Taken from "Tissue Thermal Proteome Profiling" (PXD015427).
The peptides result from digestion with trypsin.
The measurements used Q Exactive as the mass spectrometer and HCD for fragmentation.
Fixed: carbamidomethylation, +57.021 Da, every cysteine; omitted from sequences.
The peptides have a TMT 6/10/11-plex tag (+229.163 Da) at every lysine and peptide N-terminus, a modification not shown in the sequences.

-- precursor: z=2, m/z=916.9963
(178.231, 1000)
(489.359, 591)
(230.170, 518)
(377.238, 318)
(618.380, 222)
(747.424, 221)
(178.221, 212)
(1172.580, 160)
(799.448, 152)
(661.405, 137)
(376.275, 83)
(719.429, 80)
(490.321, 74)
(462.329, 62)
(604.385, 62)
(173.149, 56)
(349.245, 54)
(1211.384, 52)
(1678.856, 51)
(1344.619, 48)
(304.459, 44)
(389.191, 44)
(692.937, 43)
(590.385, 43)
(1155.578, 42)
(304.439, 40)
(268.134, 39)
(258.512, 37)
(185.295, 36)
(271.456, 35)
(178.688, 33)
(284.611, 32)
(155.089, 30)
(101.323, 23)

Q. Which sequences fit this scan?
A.
1. FLQEYFDGN[+0.9840]LK 99%

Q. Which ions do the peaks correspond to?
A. 489.359: y2; 230.170: cleaved tag; 377.238: b1; 618.380: b3; 747.424: b4; 1172.580: b7; 661.405: y4; 376.275: y1; 719.429: a4; 490.321: b2; 462.329: a2; 604.385: y3; 349.245: a1; 1344.619: b9; 590.385: a3

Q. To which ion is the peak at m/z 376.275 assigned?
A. m/z 376.275 is labelled y1, which refers to the last residue (K), charge 1+.

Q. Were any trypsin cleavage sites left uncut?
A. The peptide contains none.